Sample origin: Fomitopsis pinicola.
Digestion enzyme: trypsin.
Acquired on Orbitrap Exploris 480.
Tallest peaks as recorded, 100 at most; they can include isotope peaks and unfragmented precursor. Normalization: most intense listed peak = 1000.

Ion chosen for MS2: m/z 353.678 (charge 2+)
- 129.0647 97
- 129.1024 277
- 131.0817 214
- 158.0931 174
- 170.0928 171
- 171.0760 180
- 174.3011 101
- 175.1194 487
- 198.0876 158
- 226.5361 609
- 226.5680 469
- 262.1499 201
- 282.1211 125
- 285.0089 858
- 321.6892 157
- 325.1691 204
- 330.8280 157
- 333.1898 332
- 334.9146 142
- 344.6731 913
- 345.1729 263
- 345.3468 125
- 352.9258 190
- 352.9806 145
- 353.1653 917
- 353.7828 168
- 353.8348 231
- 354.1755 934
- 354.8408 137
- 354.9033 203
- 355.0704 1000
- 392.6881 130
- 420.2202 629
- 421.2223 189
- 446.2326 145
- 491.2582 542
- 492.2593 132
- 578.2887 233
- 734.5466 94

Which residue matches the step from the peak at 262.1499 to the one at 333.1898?
The residue mass of alanine (A) is 71.0371, which matches the gap of 71.0399.

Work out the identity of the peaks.
y1-NH3+ at 158.0931; y1+ at 175.1194; b2-H2O+ at 198.0876; y2+ at 262.1499; y3+ at 333.1898; precursor-H2O++ at 344.6731; precursor-H2O++ 13C at 345.1729; y4+ at 420.2202; y4+ 13C at 421.2223; y5+ at 491.2582; y5+ 13C at 492.2593; y6+ at 578.2887

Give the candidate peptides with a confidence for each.
QSASASR 99%

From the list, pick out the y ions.
y1, y2, y3, y4, y5 and y6.

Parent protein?
ATP-dependent 6-phosphofructokinase (DAEQUDRAFT_722099, A0A165T6N5, Daedalea quercina), residues 589 to 595 (other genes whose proteins hold it: 1).

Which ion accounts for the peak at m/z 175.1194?
m/z 175.1194 = y1+; the last residue (R), charge 1+.